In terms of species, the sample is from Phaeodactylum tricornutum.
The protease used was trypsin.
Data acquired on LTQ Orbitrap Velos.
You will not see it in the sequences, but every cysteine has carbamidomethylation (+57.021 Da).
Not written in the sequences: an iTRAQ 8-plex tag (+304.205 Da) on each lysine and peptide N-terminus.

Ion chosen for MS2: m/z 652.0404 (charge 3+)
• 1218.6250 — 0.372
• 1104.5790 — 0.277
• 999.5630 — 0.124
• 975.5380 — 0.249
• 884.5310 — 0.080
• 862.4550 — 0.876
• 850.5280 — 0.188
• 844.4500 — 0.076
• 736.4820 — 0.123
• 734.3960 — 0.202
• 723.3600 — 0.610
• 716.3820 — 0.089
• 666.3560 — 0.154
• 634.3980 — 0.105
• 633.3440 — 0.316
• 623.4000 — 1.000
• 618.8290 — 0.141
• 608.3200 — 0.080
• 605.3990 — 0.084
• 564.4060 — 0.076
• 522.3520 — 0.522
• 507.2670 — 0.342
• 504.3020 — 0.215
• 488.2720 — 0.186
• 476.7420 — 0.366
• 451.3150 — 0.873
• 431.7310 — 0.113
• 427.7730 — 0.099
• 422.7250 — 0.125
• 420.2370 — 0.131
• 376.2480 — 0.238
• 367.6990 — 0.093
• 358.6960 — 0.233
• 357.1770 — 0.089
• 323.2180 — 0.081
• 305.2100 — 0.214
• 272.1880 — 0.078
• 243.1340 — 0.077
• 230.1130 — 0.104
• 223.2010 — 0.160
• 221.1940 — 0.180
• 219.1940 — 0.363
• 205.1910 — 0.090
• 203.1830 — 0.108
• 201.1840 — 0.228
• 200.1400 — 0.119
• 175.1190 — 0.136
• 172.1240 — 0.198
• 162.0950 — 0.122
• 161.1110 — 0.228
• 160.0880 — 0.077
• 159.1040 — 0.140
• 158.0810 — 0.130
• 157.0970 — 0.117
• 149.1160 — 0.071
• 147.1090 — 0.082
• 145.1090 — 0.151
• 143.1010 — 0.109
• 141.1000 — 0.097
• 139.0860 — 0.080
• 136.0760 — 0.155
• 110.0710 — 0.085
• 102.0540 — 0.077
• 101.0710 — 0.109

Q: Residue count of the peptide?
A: Peptide length = 12 residues.

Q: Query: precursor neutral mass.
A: (m/z − 1.00728) × 3 = 1953.099 Da.

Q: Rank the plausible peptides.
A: AQETQLENITAK
Match probability: 99%

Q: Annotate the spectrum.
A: 101.0710 (imm. Q), 102.0540 (imm. E), 230.1130 (internal-TQ), 243.1340 (internal-LE), 305.2100 (tag ion), 357.1770 (internal-LEN), 376.2480 (b1), 451.3150 (y1), 504.3020 (b2), 522.3520 (y2), 623.4000 (y3), 633.3440 (b3), 716.3820 (b4-H2O), 734.3960 (b4), 736.4820 (y4), 844.4500 (b5-H2O), 850.5280 (y5), 862.4550 (b5), 975.5380 (b6), 1104.5790 (b7), 1218.6250 (b8)

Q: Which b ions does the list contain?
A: b1, b2, b3, b4, b5, b6, b7 and b8.